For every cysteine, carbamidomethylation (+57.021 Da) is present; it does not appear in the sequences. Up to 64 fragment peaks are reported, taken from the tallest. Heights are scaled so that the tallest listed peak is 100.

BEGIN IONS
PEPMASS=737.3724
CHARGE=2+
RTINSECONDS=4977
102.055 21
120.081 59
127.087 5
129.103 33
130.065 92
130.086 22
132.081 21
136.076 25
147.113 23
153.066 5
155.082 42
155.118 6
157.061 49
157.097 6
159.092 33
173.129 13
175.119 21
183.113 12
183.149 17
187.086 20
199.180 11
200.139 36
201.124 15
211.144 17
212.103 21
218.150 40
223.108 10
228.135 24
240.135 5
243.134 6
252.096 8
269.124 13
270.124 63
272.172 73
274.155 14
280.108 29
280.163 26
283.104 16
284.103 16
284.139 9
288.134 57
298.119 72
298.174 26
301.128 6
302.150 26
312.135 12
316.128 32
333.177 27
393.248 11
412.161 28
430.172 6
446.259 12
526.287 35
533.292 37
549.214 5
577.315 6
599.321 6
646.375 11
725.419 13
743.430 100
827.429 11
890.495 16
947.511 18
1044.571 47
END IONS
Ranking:
- EWNPGFPLSIDAK, confident, 99%
Chemical formula: C69H100N16O20 | Mass error: +0.2 ppm | Backbone bonds with an ion: 11 of 12 | Protein: Polyunsaturated fatty acid 5-lipoxygenase (ALOX5, P09917) | Protein positions: 147-159 | Protein's organism: Homo sapiens | Measured neutral mass: 1472.730 Da
Ion assignments: 102.06 a1, 120.08 immonium F, 127.09 internal PG-CO, 129.10 y1-H2O, 130.09 y1-NH3, 147.11 y1, 155.08 internal PG, 159.09 immonium W, 183.15 internal PL-CO, 200.14 y2-H2O, 201.12 y2-NH3, 211.14 internal PL, 212.10 internal NP, 218.15 y2, 269.12 internal NPG, 280.16 internal PLS-H2O, 288.13 a2, 298.12 b2-H2O, 298.17 internal PLS, 301.13 internal WN, 302.15 internal PGF, 316.13 b2, 333.18 y3, 412.16 b3-H2O, 430.17 b3, 446.26 y4, 526.29 internal PLSID, 533.29 y5, 599.32 internal PGFPLS, 646.38 y6, 725.42 y7-H2O, 743.43 y7, 890.50 y8, 947.51 y9, 1044.57 y10

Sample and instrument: The sample was prepared from Homo sapiens. Experimental condition: material: primary macrophages; treatment: uninfected; time: 6 h; extract: phosphopeptide enrichment (iron affinity); method: Q Exactive positive DDA top10 HCD, 110 min gradient. Method used for fragmentation: HCD.